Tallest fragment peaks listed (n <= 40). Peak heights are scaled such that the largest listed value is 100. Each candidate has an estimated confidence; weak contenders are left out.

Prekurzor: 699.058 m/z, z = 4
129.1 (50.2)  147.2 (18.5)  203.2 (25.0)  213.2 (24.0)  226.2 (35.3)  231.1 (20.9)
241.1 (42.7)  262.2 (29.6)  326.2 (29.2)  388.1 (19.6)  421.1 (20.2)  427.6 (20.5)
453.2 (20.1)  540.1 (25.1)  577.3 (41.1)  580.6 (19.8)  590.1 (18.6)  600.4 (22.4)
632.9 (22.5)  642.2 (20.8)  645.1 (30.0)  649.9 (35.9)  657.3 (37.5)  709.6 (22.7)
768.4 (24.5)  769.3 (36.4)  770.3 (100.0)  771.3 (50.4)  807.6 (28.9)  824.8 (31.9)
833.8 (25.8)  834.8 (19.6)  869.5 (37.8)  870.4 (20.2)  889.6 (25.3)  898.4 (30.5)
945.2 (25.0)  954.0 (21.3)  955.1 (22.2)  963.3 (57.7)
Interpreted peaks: y1 = 147.2, y2 = 262.2, y5 = 577.3, y10++ = 590.1, y13++ = 769.3, y14++ = 833.8, y15++ = 898.4, y16++ = 963.3, b2 = 203.2, b6 = 657.3, b8 = 869.5, y1-H2O = 129.1, y15-H2O++ = 889.6, y16-H2O++ = 954.0, b8 13C = 870.4
Proposed sequence: SDNKPDIVEEETEENKEDDSNNDK (confidence 99%)
Mods: none | Theoretical neutral mass: 2792.1744 Da | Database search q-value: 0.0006 | Protein: Serine/threonine-protein kinase HRK1 (HRK1, Q08732) | Residues: 503-526 | Organism: Saccharomyces cerevisiae | Observed mass: 2792.203 Da

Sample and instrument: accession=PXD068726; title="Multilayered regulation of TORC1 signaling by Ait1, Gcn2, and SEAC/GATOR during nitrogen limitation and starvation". The biological source of the sample is Saccharomyces cerevisiae. Digestion enzyme: trypsin. The peptides were measured on Orbitrap Fusion Lumos. Fragment tolerance: 0.5 m/z.